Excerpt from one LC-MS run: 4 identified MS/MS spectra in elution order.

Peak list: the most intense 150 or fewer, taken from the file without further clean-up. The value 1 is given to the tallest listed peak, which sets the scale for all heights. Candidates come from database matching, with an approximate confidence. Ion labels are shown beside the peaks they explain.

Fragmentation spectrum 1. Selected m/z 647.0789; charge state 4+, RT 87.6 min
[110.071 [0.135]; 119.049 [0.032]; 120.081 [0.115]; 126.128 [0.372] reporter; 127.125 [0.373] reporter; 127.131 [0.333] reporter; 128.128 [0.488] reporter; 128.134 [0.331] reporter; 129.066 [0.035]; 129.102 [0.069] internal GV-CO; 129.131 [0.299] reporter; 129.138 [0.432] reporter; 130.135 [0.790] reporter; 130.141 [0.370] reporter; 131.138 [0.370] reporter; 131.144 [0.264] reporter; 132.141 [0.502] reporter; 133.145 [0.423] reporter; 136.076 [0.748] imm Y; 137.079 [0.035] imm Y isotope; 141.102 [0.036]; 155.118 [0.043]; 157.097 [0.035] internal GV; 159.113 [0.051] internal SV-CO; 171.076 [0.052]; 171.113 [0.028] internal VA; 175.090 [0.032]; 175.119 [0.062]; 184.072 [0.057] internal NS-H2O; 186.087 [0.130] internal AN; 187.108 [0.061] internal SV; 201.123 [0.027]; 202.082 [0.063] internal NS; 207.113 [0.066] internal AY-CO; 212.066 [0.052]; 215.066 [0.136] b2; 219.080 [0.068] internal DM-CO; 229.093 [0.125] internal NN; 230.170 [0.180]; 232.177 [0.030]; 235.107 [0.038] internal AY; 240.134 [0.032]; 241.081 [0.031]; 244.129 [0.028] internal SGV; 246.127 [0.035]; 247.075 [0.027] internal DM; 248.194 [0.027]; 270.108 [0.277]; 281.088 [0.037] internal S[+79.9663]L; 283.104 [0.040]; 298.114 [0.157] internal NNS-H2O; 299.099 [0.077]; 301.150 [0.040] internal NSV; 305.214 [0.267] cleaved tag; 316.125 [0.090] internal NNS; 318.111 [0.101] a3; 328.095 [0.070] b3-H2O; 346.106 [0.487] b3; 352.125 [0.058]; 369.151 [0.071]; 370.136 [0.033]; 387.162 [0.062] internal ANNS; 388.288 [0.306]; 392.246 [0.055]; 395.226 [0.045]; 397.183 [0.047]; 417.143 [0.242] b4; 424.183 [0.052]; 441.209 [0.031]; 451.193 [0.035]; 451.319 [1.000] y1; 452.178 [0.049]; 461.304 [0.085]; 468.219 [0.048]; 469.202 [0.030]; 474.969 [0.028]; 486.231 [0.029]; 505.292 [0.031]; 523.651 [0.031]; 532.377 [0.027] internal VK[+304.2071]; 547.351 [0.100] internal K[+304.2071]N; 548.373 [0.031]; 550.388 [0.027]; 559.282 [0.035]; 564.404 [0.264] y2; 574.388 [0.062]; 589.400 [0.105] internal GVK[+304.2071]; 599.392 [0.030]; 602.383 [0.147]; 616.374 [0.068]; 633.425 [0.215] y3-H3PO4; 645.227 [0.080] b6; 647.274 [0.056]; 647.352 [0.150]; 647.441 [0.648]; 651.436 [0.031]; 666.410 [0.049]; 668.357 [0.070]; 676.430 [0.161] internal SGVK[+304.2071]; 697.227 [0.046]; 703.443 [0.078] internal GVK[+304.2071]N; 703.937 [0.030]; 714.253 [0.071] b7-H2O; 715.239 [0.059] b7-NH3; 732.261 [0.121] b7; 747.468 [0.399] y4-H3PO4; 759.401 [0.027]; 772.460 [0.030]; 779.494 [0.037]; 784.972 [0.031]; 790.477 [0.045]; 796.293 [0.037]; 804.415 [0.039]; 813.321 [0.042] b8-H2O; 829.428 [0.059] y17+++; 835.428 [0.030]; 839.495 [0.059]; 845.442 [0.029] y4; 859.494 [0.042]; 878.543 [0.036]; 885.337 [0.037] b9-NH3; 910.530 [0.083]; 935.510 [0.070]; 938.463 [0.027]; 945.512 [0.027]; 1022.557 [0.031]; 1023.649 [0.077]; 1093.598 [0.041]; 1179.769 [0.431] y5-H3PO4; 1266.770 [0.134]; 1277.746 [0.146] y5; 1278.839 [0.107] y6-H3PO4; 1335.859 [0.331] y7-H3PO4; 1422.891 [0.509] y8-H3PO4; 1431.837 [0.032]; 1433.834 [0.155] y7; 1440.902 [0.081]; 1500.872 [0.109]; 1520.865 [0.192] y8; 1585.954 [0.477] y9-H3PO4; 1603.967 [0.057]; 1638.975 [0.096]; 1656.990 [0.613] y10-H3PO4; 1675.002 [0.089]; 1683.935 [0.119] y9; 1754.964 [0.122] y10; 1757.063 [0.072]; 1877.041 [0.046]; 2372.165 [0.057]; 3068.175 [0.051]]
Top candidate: [+42.0106]-GDMANNSVAYSGVK[+304.2071]NS[+79.9663]LK[+304.2071] (prob. 99%)
Share of listed intensity explained: 73% | Taxon: Rattus norvegicus

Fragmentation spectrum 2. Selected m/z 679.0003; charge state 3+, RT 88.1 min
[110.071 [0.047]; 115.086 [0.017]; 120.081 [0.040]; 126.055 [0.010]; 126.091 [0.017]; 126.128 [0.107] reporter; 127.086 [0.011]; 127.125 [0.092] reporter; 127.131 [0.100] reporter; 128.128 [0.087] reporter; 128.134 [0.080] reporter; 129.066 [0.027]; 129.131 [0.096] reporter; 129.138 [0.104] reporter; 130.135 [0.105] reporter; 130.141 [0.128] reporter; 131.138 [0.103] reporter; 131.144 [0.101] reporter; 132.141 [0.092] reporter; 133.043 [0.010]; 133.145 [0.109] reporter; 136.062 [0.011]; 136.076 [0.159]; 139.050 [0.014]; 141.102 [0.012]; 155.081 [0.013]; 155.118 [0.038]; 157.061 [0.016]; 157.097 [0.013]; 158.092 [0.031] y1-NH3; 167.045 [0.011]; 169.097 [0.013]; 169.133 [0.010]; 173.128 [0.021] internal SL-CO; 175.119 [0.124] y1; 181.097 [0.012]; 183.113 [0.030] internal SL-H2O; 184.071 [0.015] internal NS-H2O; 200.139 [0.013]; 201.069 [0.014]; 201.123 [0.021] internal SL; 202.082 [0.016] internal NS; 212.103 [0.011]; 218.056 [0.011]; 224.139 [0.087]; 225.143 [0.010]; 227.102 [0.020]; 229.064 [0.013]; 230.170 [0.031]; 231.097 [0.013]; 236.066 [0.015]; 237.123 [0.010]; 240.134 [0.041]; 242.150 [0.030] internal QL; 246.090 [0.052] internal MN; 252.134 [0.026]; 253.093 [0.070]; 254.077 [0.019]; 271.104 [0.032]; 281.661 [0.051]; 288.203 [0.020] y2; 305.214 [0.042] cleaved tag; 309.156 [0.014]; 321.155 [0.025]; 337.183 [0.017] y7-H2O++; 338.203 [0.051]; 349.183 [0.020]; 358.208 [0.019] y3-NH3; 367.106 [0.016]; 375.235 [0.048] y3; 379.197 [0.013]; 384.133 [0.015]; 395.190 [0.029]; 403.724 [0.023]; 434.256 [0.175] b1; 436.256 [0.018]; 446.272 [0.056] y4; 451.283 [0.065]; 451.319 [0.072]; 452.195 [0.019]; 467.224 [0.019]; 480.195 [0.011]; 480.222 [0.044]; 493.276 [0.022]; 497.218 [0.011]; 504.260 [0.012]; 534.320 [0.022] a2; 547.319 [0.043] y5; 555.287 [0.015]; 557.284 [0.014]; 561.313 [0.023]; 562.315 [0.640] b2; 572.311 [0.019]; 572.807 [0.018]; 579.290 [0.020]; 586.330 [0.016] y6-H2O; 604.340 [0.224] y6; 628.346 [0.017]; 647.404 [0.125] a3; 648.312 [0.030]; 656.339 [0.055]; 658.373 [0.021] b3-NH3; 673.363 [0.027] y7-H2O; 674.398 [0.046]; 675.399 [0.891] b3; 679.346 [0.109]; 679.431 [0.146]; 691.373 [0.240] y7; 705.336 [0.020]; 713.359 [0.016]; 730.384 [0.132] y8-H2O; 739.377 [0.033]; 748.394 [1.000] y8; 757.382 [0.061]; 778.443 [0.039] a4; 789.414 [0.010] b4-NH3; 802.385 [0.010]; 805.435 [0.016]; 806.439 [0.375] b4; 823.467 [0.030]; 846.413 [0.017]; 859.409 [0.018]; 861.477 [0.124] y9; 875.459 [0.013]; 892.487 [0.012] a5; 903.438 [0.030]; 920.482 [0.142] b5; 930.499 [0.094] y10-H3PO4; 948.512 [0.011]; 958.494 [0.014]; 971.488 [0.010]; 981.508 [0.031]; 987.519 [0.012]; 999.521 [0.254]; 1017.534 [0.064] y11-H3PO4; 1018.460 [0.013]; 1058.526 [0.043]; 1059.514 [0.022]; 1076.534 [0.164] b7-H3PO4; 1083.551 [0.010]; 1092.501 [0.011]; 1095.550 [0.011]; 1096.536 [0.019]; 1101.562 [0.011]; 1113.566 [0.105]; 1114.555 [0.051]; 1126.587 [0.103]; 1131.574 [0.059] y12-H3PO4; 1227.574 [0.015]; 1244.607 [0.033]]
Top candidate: [+304.2071]-EQLMNSS[+79.9663]LGSGTASLR (prob. 85%); or [+304.2071]-EQLMNS[+79.9663]SLGSGTASLR (prob. 10%)
Same sequence; the site is what is uncertain.
Share of listed intensity explained: 68% | Taxon: Rattus norvegicus

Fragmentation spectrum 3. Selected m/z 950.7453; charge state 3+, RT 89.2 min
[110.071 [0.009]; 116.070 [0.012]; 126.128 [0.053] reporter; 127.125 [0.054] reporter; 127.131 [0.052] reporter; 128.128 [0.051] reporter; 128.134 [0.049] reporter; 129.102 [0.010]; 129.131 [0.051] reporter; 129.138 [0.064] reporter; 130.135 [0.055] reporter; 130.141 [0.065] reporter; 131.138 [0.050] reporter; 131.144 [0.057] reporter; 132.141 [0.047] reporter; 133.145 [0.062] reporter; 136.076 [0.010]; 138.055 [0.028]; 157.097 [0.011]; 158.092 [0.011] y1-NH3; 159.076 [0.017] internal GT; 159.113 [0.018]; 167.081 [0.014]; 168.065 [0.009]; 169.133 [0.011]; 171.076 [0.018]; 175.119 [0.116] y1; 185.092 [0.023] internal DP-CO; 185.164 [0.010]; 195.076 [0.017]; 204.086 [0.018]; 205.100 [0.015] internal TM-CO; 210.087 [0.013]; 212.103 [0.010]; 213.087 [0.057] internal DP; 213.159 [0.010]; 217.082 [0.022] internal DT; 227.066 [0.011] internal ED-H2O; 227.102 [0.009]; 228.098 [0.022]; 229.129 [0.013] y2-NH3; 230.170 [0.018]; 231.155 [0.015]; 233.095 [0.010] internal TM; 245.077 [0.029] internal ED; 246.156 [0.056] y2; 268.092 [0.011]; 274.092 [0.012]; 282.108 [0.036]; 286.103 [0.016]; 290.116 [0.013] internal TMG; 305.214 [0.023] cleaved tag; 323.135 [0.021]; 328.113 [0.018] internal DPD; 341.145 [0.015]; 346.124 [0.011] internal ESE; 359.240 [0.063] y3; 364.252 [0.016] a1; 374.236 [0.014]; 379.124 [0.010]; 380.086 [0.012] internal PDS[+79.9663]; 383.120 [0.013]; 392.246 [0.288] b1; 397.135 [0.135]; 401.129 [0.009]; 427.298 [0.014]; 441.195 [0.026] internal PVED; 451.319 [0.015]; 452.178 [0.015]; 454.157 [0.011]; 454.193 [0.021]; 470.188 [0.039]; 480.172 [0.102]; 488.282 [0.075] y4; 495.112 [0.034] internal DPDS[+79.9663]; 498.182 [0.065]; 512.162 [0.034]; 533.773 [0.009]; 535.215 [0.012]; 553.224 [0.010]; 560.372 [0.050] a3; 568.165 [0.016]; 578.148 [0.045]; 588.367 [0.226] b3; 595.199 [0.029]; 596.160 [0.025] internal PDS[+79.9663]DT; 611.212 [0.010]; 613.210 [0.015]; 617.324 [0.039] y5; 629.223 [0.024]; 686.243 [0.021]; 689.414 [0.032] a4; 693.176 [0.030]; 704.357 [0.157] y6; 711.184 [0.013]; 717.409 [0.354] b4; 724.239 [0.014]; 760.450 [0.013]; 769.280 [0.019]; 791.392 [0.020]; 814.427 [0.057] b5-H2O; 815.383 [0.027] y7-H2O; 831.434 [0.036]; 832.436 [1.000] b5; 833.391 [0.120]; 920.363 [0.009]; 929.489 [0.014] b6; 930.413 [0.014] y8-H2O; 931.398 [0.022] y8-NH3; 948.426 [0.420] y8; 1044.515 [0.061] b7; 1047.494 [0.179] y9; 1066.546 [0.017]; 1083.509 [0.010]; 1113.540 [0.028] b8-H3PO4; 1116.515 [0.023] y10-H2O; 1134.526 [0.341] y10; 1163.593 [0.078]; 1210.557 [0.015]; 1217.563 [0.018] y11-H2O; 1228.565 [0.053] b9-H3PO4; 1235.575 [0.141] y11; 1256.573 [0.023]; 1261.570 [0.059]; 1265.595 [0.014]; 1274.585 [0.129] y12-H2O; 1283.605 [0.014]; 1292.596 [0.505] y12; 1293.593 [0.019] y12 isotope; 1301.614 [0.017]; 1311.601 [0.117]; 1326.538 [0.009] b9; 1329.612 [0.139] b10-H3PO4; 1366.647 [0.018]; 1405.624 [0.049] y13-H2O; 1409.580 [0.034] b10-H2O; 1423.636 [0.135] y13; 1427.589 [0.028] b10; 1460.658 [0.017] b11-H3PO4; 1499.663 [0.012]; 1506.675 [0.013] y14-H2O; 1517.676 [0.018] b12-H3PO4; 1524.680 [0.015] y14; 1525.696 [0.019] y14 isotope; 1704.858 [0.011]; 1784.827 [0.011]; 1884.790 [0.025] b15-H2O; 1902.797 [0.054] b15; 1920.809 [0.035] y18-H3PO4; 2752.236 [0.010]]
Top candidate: [+304.2071]-SPVEDPDS[+79.9663]DTMGTSVDESEELAR (prob. 99%)
Share of listed intensity explained: 78% | Taxon: Rattus norvegicus

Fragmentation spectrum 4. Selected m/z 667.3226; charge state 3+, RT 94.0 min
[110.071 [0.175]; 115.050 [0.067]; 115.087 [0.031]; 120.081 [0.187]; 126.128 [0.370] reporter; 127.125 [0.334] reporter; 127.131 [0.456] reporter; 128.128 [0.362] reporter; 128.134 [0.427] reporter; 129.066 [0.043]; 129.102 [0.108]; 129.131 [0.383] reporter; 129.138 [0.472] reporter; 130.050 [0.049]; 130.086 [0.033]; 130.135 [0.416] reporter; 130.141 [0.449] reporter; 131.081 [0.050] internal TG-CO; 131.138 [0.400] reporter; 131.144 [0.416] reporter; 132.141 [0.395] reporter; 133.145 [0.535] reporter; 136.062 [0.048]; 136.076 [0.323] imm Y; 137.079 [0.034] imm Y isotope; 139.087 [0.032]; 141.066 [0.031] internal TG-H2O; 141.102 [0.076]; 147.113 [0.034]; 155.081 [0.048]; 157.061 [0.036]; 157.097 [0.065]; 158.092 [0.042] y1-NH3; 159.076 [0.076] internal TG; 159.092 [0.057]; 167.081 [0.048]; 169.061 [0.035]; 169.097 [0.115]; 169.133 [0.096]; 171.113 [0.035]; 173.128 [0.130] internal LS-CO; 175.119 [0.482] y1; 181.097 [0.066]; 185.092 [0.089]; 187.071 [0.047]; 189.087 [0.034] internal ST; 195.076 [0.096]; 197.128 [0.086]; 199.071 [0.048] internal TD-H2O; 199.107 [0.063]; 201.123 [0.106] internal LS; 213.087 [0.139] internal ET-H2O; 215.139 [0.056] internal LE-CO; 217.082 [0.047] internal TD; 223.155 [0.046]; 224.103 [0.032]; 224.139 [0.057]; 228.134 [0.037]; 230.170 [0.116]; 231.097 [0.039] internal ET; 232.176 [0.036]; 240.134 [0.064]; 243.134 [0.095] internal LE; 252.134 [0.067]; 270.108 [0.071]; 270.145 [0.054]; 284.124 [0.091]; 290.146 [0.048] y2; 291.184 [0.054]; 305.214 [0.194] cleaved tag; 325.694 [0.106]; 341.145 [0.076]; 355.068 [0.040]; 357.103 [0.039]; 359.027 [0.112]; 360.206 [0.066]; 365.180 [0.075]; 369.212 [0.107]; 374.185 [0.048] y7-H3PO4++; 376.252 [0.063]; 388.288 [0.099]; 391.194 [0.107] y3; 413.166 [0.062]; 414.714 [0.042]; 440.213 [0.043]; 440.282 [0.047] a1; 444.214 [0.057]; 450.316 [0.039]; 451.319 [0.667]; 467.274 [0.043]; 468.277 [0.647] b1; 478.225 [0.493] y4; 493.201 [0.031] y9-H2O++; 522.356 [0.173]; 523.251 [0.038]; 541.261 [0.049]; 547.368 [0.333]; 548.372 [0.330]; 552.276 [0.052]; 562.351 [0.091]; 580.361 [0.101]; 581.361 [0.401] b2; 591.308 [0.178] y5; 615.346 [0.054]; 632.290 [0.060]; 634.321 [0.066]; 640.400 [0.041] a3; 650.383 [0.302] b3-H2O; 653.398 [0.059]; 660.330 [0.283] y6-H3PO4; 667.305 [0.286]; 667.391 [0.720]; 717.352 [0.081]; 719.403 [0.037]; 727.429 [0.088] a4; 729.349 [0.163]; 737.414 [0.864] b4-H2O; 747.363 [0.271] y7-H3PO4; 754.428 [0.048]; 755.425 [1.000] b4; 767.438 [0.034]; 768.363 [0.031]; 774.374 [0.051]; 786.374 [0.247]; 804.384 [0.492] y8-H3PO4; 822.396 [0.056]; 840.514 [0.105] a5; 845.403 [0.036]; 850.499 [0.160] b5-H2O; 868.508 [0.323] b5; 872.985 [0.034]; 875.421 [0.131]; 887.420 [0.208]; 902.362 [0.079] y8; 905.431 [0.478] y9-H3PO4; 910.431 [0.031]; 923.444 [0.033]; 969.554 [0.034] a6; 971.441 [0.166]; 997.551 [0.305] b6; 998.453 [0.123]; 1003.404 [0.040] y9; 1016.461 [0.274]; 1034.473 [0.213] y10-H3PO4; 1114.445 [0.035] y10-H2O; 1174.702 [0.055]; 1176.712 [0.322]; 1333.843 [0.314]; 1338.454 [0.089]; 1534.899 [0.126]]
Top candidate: [+304.2071]-YLSSLETGSS[+79.9663]LSTDR (prob. 95%)
Share of listed intensity explained: 61% | Taxon: Rattus norvegicus

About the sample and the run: Sample from Rattus norvegicus. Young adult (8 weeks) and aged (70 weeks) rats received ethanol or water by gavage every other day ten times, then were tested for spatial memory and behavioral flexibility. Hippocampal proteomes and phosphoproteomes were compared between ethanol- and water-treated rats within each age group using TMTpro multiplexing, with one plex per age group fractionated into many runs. Sample details: material: hippocampus; time: young adult (8 weeks old at start); extract: phosphopeptide enrichment; tmt mix: ethanol gavage and water gavage rats; fraction: 3. Proteins were subjected to digestion with trypsin. The measurements were made on Q Exactive HF.